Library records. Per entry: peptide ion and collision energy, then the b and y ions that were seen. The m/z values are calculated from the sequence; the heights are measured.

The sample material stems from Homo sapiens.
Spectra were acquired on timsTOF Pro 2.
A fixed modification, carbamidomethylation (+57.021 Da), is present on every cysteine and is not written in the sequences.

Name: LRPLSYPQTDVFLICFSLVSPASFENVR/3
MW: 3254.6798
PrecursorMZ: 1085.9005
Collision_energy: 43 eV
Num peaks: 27
274.187 421 y2
388.230 427 y3
586.309 540 b10²⁺
664.341 63 y5
709.377 132 b12²⁺
726.878 685 y13²⁺
730.425 434 b6
751.373 427 y6
765.919 264 b13²⁺
822.410 396 y7
822.461 760 b14²⁺
863.435 710 y15²⁺
919.463 999 y8
919.977 364 y16²⁺
976.011 459 b16²⁺
1006.495 390 y9
1019.527 471 b17²⁺
1056.584 565 b9
1076.069 521 b18²⁺
1105.564 176 y10
1125.603 635 b19²⁺
1169.119 572 b20²⁺
1218.648 396 y11
1270.679 226 b11
1305.680 157 y12
1370.214 327 b24²⁺
1452.748 314 y13

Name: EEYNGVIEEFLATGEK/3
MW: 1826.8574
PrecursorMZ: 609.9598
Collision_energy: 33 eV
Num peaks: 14
422.156 679 b3
434.225 727 y4
505.262 472 y5
536.199 568 b4
593.220 256 b5
618.330 999 y11²⁺
618.346 935 y6
692.289 727 b6
765.414 384 y7
805.373 671 b7
894.457 448 y8
934.415 320 b8
1023.499 384 y9
1136.583 599 y10

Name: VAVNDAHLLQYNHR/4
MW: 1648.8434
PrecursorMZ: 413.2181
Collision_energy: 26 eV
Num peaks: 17
295.146 545 y4²⁺
312.178 299 y2
426.221 999 y3
472.259 303 y7²⁺
499.251 68 b5
540.789 674 y8²⁺
576.307 394 y9²⁺
589.284 416 y4
633.821 855 y10²⁺
690.842 322 y11²⁺
717.343 726 y5
740.376 303 y12²⁺
830.427 885 y6
943.511 628 y7
1080.570 424 y8
1151.607 129 y9
1266.634 125 y10

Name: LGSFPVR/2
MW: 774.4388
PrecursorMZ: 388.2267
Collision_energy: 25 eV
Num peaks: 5
274.187 409 y2
371.240 739 y3
518.309 541 y4
605.341 662 y5
662.362 999 y6

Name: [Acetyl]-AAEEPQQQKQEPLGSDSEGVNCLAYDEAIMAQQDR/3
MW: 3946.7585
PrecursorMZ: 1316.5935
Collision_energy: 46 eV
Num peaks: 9
418.204 625 y3
540.230 359 b5
617.300 679 y5
748.341 519 y6
796.347 450 b7
932.462 412 y8
948.933 999 y16²⁺
1061.504 297 y9
1215.021 526 y22²⁺

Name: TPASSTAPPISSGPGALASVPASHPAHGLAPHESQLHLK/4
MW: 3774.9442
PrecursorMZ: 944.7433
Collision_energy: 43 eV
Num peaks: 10
510.340 433 y4
616.294 896 b7
1014.032 979 y19²⁺
1107.082 999 y21²⁺
1120.071 93 b25²⁺
1142.601 814 y22²⁺
1155.590 463 b26²⁺
1159.622 546 y10
1311.699 958 y26²⁺
1344.691 515 b30²⁺

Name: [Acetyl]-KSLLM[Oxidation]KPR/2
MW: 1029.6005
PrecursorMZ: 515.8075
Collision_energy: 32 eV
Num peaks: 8
258.145 822 b2
371.229 248 b3
547.302 244 y4
631.348 240 b5
660.386 999 y5
759.443 233 b6
773.470 327 y6
856.496 225 b7

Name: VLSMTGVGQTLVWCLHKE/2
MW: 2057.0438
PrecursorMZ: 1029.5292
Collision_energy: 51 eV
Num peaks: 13
413.214 726 y3
532.280 85 b5
589.301 801 b6
686.329 386 y5
688.370 669 b7
872.408 462 y6
873.450 594 b9
971.477 999 y7
1087.582 292 b11
1185.609 584 y9
1370.688 179 y11
1469.757 679 y12
1526.778 481 y13

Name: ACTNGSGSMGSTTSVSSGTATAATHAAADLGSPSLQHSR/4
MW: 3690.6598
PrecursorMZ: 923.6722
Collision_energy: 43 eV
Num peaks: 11
527.268 999 y4
640.353 988 y5
824.437 965 y7
859.932 125 y17²⁺
895.451 874 y18²⁺
945.974 693 y19²⁺
968.491 556 y9
1060.528 420 y22²⁺
1104.044 704 y23²⁺
1147.560 772 y24²⁺
1291.134 102 y27²⁺

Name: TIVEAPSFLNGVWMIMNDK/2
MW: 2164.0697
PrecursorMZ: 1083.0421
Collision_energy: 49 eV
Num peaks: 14
443.250 999 b4
507.223 248 y4
514.287 670 b5
611.340 335 b6
620.307 211 y5
751.348 281 y6
845.440 216 b8
937.427 432 y7
958.524 259 b9
1093.517 162 y9
1129.589 308 b11
1207.560 281 y10
1228.657 437 b12
1651.797 238 y14

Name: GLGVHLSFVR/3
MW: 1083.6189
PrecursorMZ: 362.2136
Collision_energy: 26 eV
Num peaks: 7
379.719 714 y6²⁺
421.256 320 y3
457.764 359 y8²⁺
508.288 999 y4
621.372 959 y5
758.431 443 y6
857.499 512 y7